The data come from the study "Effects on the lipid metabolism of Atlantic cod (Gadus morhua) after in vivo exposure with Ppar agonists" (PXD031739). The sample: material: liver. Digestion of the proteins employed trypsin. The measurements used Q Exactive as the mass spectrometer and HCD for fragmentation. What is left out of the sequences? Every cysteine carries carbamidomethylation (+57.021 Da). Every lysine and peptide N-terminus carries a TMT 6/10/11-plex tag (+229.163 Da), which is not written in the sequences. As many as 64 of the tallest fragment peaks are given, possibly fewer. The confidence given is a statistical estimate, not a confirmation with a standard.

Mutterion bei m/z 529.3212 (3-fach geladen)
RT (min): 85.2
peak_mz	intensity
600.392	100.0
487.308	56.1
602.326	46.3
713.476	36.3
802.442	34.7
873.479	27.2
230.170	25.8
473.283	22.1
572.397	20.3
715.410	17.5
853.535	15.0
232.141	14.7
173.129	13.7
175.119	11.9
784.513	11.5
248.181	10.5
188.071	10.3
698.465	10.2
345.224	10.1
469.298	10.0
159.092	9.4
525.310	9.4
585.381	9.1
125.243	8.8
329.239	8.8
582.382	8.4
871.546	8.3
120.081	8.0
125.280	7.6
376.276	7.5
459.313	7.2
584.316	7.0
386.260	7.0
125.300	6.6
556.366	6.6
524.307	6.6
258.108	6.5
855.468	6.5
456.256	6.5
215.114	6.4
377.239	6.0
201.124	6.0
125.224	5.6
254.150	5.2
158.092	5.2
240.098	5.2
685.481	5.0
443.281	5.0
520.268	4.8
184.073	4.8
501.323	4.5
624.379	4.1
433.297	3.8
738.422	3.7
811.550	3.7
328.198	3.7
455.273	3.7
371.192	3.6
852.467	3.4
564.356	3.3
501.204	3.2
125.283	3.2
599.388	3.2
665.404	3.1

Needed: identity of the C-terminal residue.
Arginine, i.e. R.

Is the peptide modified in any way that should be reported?
Negative.

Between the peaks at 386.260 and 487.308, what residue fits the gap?
Peak-to-peak difference 101.048; matches threonine (T), residue mass 101.048.

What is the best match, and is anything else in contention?
1. VGTLLASLEQIGR (99%)

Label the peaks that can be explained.
m/z 158.092: y1-NH3
m/z 173.129: internal-SL-CO
m/z 175.119: y1
m/z 201.124: internal-SL
m/z 215.114: y2-NH3
m/z 230.170: intact tag
m/z 232.141: y2
m/z 240.098: internal-EQ-H2O
m/z 258.108: internal-EQ
m/z 328.198: y3-NH3
m/z 329.239: b1
m/z 345.224: y3
m/z 371.192: internal-LEQ
m/z 386.260: b2
m/z 455.273: y4-H2O
m/z 456.256: y4-NH3
m/z 459.313: a3
m/z 469.298: b3-H2O
m/z 473.283: y4
m/z 487.308: b3
m/z 572.397: a4
m/z 582.382: b4-H2O
m/z 584.316: y5-H2O
m/z 600.392: b4
m/z 602.326: y5
m/z 685.481: a5
m/z 713.476: b5
m/z 715.410: y6
m/z 784.513: b6
m/z 802.442: y7
m/z 853.535: b7-H2O
m/z 855.468: y8-H2O
m/z 871.546: b7
m/z 873.479: y8

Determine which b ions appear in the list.
b1, b2, b3, b4, b5, b6 and b7.

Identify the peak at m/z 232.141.
m/z 232.141 is identified as y2, representing the last 2 residues (GR), charge 1+.

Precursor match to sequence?
We calculate m/z 529.3207, so the error is +1.0 ppm.

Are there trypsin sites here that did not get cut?
None were missed.